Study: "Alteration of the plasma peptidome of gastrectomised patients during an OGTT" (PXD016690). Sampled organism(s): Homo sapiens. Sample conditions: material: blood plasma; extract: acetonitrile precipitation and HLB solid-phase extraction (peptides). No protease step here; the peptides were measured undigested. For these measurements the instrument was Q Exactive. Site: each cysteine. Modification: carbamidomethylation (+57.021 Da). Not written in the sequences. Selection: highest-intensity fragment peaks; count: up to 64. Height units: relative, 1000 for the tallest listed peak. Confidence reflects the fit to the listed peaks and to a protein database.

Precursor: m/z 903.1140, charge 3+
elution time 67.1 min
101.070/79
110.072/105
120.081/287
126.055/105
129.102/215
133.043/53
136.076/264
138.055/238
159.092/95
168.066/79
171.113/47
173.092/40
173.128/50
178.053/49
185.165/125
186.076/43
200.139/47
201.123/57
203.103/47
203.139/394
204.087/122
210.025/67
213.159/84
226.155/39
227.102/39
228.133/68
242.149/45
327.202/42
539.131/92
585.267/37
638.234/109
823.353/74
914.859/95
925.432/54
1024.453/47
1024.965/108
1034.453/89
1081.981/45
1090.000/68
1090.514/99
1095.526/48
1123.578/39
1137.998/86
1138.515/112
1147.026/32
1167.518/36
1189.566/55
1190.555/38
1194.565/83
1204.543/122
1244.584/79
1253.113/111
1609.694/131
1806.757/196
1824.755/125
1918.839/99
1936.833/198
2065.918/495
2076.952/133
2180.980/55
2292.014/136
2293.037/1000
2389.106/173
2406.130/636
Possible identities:
* ESPKEHDPFTYDYQSLQIGGLVIA, highly likely
Mods: none
Elemental formula: C123H183N29O40
Monoisotopic mass: 2706.3177 Da
Precursor error: +0.9 ppm
Cleavages seen: 8 of 23
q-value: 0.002
Protein: Phospholemman (FXYD1, O00168)
Species: Homo sapiens
Measured neutral mass: 2706.320 Da
Marked peaks: 101.070 is immonium Q, 110.072 is immonium H, 120.081 is immonium F, 136.076 is immonium Y, 171.113 is IG internal, 173.128 is SL-CO internal, 185.165 is LV-CO internal, 201.123 is SL internal, 203.139 is y2, 213.159 is LV internal, 226.155 is PK internal, 228.133 is IGG internal, 242.149 is LQ internal, 327.202 is GGLV internal, 823.353 is b7, 1024.453 is b17-H2O 2+, 1024.965 is b17-NH3 2+, 1090.000 is b18 2+, 1137.998 is b20-H2O 2+, 1138.515 is b20-NH3 2+, 1147.026 is b20 2+, 1194.565 is b21-H2O 2+, 1244.584 is b22-NH3 2+, 1253.113 is b22 2+, 1609.694 is b13, 1806.757 is b15-H2O, 1824.755 is b15, 2065.918 is b17, 2293.037 is b20, 2389.106 is b21-NH3, 2406.130 is b21